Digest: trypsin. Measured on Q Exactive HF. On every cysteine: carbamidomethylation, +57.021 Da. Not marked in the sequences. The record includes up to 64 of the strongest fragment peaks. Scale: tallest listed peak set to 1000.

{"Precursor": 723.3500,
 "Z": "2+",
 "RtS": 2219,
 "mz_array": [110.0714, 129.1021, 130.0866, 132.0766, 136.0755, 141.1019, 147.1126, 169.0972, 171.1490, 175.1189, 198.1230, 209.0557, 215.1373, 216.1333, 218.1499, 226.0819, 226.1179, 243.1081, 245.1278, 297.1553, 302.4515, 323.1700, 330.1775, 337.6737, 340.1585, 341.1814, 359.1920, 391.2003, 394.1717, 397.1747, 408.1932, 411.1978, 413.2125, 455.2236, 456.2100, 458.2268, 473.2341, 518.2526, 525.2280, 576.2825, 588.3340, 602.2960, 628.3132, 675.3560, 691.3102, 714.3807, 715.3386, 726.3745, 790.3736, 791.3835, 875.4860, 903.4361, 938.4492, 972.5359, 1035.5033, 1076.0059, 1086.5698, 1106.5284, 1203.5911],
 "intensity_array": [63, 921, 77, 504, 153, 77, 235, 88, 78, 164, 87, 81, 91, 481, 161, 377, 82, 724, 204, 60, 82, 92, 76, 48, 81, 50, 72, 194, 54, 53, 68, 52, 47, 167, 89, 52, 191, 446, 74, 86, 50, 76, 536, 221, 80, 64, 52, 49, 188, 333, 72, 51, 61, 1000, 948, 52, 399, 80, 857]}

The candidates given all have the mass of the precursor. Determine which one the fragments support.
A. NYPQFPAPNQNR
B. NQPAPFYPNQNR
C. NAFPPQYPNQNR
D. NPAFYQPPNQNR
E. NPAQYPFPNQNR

B; NQPAPFYPNQNR. Ion types: b and y; matched: 2 for A, 12 for B, 3 for C, 2 for D and 5 for E.

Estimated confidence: 99%
Annotated peaks: [(136.0755, "Y immonium"), (141.1019, "int. PA-CO"), (169.0972, "int. PA"), (175.1189, "y1"), (198.1230, "int. QP-CO"), (226.0819, "b2-NH3"), (226.1179, "int. QP"), (243.1081, "b2"), (245.1278, "int. PF"), (297.1553, "int. QPA"), (340.1585, "b3"), (394.1717, "b4-NH3"), (408.1932, "int. PFY"), (411.1978, "b4"), (518.2526, "y8 2+"), (576.2825, "int. PAPFY"), (602.2960, "y10 2+"), (628.3132, "y5"), (791.3835, "y6"), (938.4492, "y7"), (1035.5033, "y8"), (1106.5284, "y9"), (1203.5911, "y10")]